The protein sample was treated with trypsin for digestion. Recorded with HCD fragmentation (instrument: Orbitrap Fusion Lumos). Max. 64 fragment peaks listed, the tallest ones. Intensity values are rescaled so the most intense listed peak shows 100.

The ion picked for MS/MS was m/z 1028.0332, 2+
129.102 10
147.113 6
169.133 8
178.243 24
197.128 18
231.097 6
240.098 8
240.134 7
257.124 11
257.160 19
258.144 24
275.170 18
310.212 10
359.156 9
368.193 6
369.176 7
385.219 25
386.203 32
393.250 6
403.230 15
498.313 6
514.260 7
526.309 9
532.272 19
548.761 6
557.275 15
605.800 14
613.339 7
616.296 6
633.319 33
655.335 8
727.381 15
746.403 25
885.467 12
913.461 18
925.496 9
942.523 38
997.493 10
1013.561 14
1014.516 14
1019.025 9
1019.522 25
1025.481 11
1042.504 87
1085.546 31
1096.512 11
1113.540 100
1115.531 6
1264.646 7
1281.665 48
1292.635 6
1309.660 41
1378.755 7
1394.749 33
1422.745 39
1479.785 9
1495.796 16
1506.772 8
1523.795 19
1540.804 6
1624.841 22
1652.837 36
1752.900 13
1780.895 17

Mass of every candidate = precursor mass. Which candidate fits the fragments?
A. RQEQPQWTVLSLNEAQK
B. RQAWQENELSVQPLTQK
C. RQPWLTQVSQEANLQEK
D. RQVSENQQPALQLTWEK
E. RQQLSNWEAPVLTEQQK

E, sequence RQQLSNWEAPVLTEQQK. Matched fragment ions of the b and y series: 3 for A, 3 for B, 1 for C, 1 for D and 22 for E.

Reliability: 99%
Assignments: 147.11 y(1) +K, 275.17 y(2) +Q, 403.23 y(3) +Q, 532.27 y(4) +E, 633.32 y(5) +T, 746.40 y(6) +L, 942.52 y(8) +PV, 1013.56 y(9) +A, 526.31 b(4), 613.34 b(5) +S, 727.38 b(6) +N, 913.46 b(7) +W, 1042.50 b(8) +E, 1113.54 b(9) +A, 557.28 b(9)++, 605.80 b(10)++ +P, 1309.66 b(11) +V, 655.34 b(11)++, 1422.75 b(12) +L, 1523.80 b(13) +T, 1652.84 b(14) +E, 1780.90 b(15) +Q, 129.10 y(1)-H2O, 257.16 y(2)-H2O, 258.14 y(2)-NH3, 385.22 y(3)-H2O, 386.20 y(3)-NH3, 514.26 y(4)-H2O, 616.30 y(5)-NH3, 925.50 y(8)-NH3, 1624.84 y(14)-H2O, 1752.90 y(15)-H2O, 1025.48 b(8)-NH3, 1096.51 b(9)-NH3, 548.76 b(9)-NH3++, 1292.64 b(11)-NH3, 1506.77 b(13)-NH3, 498.31 a(4), 885.47 a(7), 1014.52 a(8), 1085.55 a(9), 1281.67 a(11), 1394.75 a(12), 1495.80 a(13), 1019.03 prec-H2O++, 1019.52 prec-NH3++, 169.13 int PV-CO, 197.13 int PV, 231.10 int TE, 257.12 int QQ, 310.21 int PVL, 359.16 int TEQ